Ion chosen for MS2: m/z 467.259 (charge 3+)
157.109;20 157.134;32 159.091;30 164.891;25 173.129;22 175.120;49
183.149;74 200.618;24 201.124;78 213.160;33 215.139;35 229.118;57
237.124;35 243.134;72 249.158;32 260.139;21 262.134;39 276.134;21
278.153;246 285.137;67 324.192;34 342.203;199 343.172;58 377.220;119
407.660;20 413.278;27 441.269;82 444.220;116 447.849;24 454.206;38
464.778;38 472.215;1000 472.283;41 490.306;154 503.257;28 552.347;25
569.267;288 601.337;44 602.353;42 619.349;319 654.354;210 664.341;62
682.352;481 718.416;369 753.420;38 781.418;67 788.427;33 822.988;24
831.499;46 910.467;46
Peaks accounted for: y2 278.153 | y3 377.220 | y4 490.306 | y5 619.349 | y6 718.416 | y7 831.499 | y8^2 464.778 | b3 343.172 | b4 472.215 | b5 569.267 | b5^2 285.137 | b6 682.352 | b7 781.418 | b8 910.467 | y5-18 601.337 | b4-18 454.206 | b5-18^2 276.134 | b6-18 664.341 | a4 444.220 | a6 654.354 | a7 753.420 | VE-28 internal 201.124 | LV internal 213.160 | EL-28 internal 215.139 | VE internal 229.118 | EL internal 243.134 | LVE-18 internal 324.192 | LVE internal 342.203 | VELV internal 441.269
Putative peptide: REGEPLVELVMK
Confidence: very high
Molecular formula: C61H106N16O19S
Monoisotopic mass: 1398.7541 Da
Intensity explained: 87%
From protein: Nicotinate phosphoribosyltransferase (aq_1056, O67155)
Precursor neutral mass: 1398.755 Da

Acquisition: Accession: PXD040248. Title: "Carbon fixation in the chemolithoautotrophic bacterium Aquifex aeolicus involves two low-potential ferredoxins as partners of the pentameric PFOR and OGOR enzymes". The sample was sourced from Aquifex aeolicus. The protease here was trypsin. Mass spectrometer: Q Exactive. Fragmentation method: HCD.